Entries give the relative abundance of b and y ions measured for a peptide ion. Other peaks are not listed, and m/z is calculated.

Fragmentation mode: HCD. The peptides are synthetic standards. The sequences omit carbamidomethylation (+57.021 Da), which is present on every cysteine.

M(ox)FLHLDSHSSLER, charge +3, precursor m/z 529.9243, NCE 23
175.119 4 y1
295.111 11 b2
364.688 5 y6++
408.195 100 b3
417.246 2 y3
465.717 5 y8++
499.232 38 b8++
504.278 14 y4
522.259 13 y9++
542.748 10 b9++
586.264 3 b10++
590.789 42 y10++
591.310 41 y5
647.331 33 y11++
707.327 7 b12++
720.865 9 y12++
773.365 41 b6
860.397 2 b7

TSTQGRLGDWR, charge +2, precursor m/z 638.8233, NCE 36
175.119 11 y1
189.087 3 b2
361.198 100 y2
533.247 2 y4
631.316 2 b6
646.331 3 y5
801.421 1 b8
916.448 62 b9

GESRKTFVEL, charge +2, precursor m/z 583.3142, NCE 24
132.102 3 y1
187.071 7 b2
261.145 15 y2
274.103 1 b3
360.213 6 y3
403.711 4 b7++
430.204 2 b4
453.246 35 b8++
490.282 60 y8++
507.281 4 y4
517.767 100 b9++
554.803 3 y9++
558.299 6 b5
659.347 10 b6
736.424 2 y6
806.416 15 b7
905.484 51 b8
979.557 1 y8
1034.526 3 b9

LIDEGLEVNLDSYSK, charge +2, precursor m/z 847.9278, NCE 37
147.113 18 y1
227.175 53 b2
234.145 63 y2
342.202 58 b3
397.208 35 y3
471.245 4 b4
484.240 100 y4
528.266 17 b5
599.267 72 y5
641.350 1 b6
712.351 43 y6
770.393 1 b7
826.394 74 y7
925.463 56 y8
1054.505 46 y9
1167.589 12 y10
1224.611 28 y11
1353.653 7 y12
1468.680 18 y13

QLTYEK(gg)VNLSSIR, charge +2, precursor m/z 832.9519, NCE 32
175.119 18 y1
242.150 29 b2
288.203 6 y2
343.198 18 b3
375.235 17 y3
462.267 42 y4
515.804 7 y8++
575.351 26 y5
580.325 6 y9++
635.304 4 b5
661.857 8 y10++
689.394 99 y6
712.381 8 y11++
768.923 3 y12++
788.462 100 y7
1030.600 81 y8
1159.643 74 y9
1322.706 64 y10
1423.754 79 y11

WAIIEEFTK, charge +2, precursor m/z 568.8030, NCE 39
147.113 30 y1
248.160 66 y2
258.124 100 b2
371.208 7 b3
395.229 67 y3
524.271 47 y4
653.314 53 y5
766.398 60 y6
879.482 38 y7
950.519 32 y8

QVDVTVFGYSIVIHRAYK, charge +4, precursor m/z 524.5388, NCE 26
147.113 7 y1
228.134 4 b2
310.176 3 y2
343.161 3 b3
381.213 2 y3
394.232 2 y6++
417.240 3 y10+++
436.247 2 y11+++
442.230 6 b4
443.767 4 y7++
485.270 42 y12+++
500.309 4 y8++
518.293 6 y13+++
537.314 2 y4
543.277 21 b5
543.825 29 y9++
625.356 32 y10++
642.346 16 b6
653.867 100 y11++
656.363 2 y17+++
674.373 5 y5
727.401 88 y12++
776.935 9 y13++
787.457 5 y6
827.459 4 y14++
846.436 2 b8
886.526 4 y7
934.507 2 y16++

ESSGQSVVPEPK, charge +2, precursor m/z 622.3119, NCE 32
147.113 4 y1
217.082 5 b2
244.166 94 y2
304.114 1 b3
373.208 3 y3
470.261 100 y4
489.194 2 b5
569.329 38 y5
668.398 16 y6
675.294 2 b7
755.430 46 y7
883.488 6 y8
940.510 13 y9
1027.542 12 y10
1114.574 2 y11

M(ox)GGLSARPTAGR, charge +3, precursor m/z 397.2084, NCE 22
205.064 12 b2
251.143 2 y5++
262.086 6 b3
329.193 5 y6++
345.174 2 b7++
364.712 45 y7++
375.170 2 b4
408.228 100 y8++
464.770 25 y9++
493.281 49 y10++
501.278 9 y5
521.791 88 y11++

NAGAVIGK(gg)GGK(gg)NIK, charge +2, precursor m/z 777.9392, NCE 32
147.113 6 y1
186.087 23 b2
243.109 27 b3
260.197 4 y2
314.146 71 b4
374.240 7 y3
413.214 24 b5
515.294 8 y8++
526.298 8 b6
571.836 14 y9++
616.378 5 y4
621.370 5 y10++
656.888 5 y11++
673.399 9 y5
685.399 10 y12++
720.918 15 y13++
730.421 39 y6
825.458 6 b8
972.559 12 y7
1029.580 100 y8
1142.664 61 y9
1241.732 19 y10
1312.770 6 y11
1369.791 6 y12
1408.766 4 b13